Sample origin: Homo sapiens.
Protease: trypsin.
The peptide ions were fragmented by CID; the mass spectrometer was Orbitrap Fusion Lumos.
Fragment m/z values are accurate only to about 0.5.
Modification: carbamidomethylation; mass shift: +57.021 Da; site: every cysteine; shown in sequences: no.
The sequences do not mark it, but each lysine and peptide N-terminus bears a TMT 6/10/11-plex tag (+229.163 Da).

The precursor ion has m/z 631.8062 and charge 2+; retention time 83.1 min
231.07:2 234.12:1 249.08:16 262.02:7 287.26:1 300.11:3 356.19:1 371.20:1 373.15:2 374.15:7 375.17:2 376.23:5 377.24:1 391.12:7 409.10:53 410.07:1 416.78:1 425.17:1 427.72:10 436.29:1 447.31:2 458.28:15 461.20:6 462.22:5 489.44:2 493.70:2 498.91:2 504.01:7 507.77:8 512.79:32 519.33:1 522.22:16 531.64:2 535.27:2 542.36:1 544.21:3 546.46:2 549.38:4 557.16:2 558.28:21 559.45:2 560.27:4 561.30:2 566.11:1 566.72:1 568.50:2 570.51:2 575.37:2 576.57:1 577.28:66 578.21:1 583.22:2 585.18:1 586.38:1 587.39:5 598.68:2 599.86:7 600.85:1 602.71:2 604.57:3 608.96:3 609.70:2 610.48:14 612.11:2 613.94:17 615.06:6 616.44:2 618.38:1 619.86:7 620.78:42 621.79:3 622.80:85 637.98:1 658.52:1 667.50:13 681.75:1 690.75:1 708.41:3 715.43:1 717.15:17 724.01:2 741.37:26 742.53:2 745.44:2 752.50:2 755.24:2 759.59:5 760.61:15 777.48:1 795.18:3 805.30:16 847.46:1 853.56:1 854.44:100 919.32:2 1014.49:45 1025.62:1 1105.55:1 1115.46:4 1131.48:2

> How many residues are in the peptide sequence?
8 residues.

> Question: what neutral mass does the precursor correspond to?
1261.598 Da, found by subtracting 1.00728 from the m/z and multiplying the difference by 2.

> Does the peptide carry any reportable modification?
No.

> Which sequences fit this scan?
NNPWLCTE
Posterior probability: 0.99

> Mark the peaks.
249.08 y2+
391.12 y3-H2O+
409.10 y3+
410.07 y3+ M+1
458.28 b2+
522.22 y4+
622.80 parent-H2O++
708.41 y5+
741.37 b4+
742.53 b4+ M+1
805.30 y6+
854.44 b5+
919.32 y7+
1014.49 b6+
1115.46 b7+

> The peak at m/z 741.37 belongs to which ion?
m/z 741.37 represents b4+, namely the first 4 residues (NNPW), charge 1+.

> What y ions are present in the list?
y2, y3, y4, y5, y6 and y7.

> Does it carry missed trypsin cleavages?
There are none.